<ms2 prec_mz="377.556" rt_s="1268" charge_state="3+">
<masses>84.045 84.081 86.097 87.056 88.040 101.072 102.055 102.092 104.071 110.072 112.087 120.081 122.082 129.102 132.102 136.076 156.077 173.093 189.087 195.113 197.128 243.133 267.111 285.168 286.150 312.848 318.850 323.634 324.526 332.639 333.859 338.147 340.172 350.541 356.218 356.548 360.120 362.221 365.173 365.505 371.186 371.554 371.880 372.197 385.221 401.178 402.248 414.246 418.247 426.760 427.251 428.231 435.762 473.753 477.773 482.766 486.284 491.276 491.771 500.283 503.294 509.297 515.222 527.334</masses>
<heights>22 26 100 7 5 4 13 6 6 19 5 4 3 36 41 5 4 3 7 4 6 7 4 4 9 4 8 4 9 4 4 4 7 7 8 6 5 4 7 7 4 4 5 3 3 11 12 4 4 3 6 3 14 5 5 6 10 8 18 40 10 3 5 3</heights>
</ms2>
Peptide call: REKLKSQEI
Chance of being right: 98%
Modifications: none | Formula: C48H87N15O16 | Monoisotopic mass: 1129.6455 Da | Intensity explained: 53% | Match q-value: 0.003 | Measured neutral mass: 1129.646 Da | Order taken from the database: R1-E2, K5-Q7
Peaks accounted for:
- 132.102: y1
- 286.150: b2
- 414.246: b3
- 527.334: b4
- 435.762: b7^2
- 500.283: b8^2
- 243.133: y2-18
- 426.760: b7-18^2
- 427.251: b7-17^2
- 491.276: b8-18^2
- 491.771: b8-17^2
- 371.554: prec-18^3
- 371.880: prec-17^3
- 84.045: imm(E-18)
- 84.081: imm(K-17)
- 86.097: imm(L/I)
- 101.072: imm(Q)
- 102.055: imm(E)
- 112.087: imm(R-17)

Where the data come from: Origin (species): Homo sapiens. Conditions of this sample: strain: HMy2.C1R transfected with HLA-B*40:02; material: B lymphoblastoid cells; extract: HLA class I-bound peptides (W6/32 immunoaffinity, acid elution). Prep note: protease digestion skipped. Fragmentation: HCD; instrument: Q Exactive.